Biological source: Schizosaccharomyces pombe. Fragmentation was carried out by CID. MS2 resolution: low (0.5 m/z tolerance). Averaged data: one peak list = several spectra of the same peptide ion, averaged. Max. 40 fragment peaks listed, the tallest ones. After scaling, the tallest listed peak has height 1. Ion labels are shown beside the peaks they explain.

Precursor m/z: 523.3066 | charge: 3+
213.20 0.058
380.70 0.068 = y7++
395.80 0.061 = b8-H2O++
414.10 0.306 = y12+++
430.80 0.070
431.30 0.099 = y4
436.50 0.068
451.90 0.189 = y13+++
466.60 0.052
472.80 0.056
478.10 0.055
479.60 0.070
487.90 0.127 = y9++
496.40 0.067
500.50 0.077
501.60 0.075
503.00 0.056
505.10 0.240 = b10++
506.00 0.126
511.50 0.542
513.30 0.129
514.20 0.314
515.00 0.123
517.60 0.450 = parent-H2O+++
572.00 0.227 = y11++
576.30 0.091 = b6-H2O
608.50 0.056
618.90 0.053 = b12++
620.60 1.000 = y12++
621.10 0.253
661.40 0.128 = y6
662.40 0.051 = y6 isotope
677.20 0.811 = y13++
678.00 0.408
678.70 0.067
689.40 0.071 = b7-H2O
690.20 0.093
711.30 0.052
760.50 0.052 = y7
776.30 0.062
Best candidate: QSLPPALTVTEVGKK
How sure: confident, 99%
Modifications: none
Elemental formula: C70H122N18O22
From protein: Large ribosomal subunit protein eL38B (rpl3802, Q09900)
Location: 59-73